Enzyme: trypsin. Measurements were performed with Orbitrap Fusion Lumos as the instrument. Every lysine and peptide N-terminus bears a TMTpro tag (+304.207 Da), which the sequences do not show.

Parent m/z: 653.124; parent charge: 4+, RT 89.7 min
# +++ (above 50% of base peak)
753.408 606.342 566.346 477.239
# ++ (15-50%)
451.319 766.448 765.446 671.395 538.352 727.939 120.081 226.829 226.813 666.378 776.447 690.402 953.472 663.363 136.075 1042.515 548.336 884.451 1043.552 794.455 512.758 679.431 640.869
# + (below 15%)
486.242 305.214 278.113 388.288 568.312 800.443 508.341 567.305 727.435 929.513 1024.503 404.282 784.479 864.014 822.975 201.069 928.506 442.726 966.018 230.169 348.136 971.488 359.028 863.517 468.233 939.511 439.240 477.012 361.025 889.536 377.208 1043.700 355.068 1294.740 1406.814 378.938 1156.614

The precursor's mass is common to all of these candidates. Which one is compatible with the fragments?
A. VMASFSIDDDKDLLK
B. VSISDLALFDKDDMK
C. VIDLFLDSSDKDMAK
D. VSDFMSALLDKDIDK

D; VSDFMSALLDKDIDK.

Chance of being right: 0.99
Peak assignments:
y1: 451.319
y2: 566.346
y3: 679.431
y4: 794.455
y6(2+): 671.395
y7(2+): 727.939
y8(2+): 784.479
y10(2+): 863.517
b1: 404.282
b3: 606.342
b4: 753.408
b5: 884.451
b6: 971.488
b7: 1042.515
b12(2+): 966.018
y2-18: 548.336
y4-18: 776.447
b6-18: 953.472
b7-18: 1024.503
internal-DKD: 663.363
F immonium: 120.081
intact tag: 305.214
y10(2+) iso1: 864.014